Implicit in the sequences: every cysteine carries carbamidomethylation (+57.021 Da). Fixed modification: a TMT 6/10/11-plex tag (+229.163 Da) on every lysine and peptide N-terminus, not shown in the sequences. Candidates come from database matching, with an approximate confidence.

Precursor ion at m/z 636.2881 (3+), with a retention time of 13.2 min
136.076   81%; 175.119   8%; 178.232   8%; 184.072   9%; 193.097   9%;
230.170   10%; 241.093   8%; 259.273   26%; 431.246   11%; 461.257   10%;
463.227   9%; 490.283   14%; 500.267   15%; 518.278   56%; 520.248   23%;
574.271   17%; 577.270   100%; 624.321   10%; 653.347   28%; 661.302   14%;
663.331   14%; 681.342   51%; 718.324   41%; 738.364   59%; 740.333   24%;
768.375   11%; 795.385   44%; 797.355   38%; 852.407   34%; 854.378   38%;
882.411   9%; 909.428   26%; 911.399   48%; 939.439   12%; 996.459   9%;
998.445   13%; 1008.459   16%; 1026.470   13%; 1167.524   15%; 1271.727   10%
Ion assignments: 175.119 -> y1 +R | 463.227 -> y5 | 520.248 -> y6 +G | 577.270 -> y7 +G | 740.333 -> y8 +Y | 797.355 -> y9 +G | 854.378 -> y10 +G | 911.399 -> y11 +G | 431.246 -> b3 +SGG | 518.278 -> b4 +S | 681.342 -> b5 +Y | 738.364 -> b6 +G | 795.385 -> b7 +G | 852.407 -> b8 +G | 909.428 -> b9 +G | 996.459 -> b10 +S | 1167.524 -> b13 +GGG | 500.267 -> b4-H2O | 663.331 -> b5-H2O | 490.283 -> a4 | 653.347 -> a5 | 136.076 -> Imm-Y | 230.170 -> whole tag
Likeliest peptide: SGGSYGGGGSGGGYGGGSGSR
Posterior probability: 99%
Formula: C73[13C]4H116N25[15N]O31; Calculated monoisotopic mass: 1905.8404 Da; Precursor error: +1.1 ppm; Matched intensity: 76%; From protein: Keratin, type I cytoskeletal 9 (KRT9, P35527); Organism: Homo sapiens; Neutral mass: 1905.842 Da; Residues whose order the peaks leave open: S1-G3, G17-S20

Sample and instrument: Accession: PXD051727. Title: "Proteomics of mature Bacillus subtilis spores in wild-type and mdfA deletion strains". The sample was prepared from Bacillus subtilis PY79. Sample details: strain: PY79; material: mature spores; extract: high pH reversed-phase peptide fraction; fraction: 2. The peptides result from digestion with trypsin. Note that the instrument was Orbitrap Fusion.